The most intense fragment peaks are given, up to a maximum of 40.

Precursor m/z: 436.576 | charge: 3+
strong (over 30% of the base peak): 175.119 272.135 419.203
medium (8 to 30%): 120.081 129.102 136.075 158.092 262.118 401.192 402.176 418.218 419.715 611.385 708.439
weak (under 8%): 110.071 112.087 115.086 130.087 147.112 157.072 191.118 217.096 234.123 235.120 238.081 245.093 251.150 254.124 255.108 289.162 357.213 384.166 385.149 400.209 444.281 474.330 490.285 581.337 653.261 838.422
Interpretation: IKLDPC[+57.0215]HPTVK [0.90]
Elemental formula: C58H98N16O16S
Intensity explained: 14%
Bonds covered: 4 of 10
Observed mass: 1306.706 Da
Order taken from the database: I1-D4, P5-C6, P8-V10
Annotation:
y(1)-H2O: 129.102
y(7)^2+: 419.715
y(4): 444.281
y(1): 147.112
imm H: 110.071
y(7): 838.422
y(1)-NH3: 130.087
y(5): 581.337

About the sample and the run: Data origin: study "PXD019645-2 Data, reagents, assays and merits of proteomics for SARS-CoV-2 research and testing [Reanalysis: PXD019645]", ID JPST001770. The protein sample was treated with trypsin for digestion. MS instrument: Orbitrap Fusion Lumos.